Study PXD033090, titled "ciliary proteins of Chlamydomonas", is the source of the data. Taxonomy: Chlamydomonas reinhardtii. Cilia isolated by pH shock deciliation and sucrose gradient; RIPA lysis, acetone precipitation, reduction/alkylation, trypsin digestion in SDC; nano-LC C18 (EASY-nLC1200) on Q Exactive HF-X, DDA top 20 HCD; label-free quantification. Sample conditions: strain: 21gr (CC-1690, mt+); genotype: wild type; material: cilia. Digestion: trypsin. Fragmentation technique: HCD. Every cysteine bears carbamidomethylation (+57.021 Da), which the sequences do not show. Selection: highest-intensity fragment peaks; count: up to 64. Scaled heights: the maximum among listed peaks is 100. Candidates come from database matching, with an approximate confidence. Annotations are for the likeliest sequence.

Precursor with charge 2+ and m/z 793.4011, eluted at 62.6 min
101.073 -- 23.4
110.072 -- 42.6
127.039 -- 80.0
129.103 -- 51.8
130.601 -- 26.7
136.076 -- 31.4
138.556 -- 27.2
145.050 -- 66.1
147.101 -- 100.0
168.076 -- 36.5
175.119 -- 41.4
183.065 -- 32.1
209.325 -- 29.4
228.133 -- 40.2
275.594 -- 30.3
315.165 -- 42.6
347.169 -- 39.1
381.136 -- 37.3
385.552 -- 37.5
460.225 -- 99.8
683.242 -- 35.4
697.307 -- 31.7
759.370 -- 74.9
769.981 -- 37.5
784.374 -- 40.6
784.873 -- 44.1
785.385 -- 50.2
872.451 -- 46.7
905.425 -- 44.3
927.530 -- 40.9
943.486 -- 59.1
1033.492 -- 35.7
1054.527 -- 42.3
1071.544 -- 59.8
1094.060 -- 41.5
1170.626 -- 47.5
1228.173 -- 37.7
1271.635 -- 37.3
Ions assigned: 175.119 [y(1)], 460.225 [y(4)], 759.370 [y(7)], 872.451 [y(8)], 943.486 [y(9)], 1071.544 [y(10)], 1170.626 [y(11)], 1054.527 [y(10)-NH3], 168.076 [b(2)-H2O], 697.307 [b(7)-NH3], 101.073 [a(1)], 784.873 [precursor-NH3²⁺]
Top candidate: QGETVQALALDGNNR (prob. 0.99)
Mods: none
Formula: C64H108N22O25
Error: +1.3 ppm
Bonds covered: 7 of 14
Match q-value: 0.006
Taxon: Chlamydomonas reinhardtii
Residues whose order the peaks leave open: Q1-T4, A9-D11, G12-N14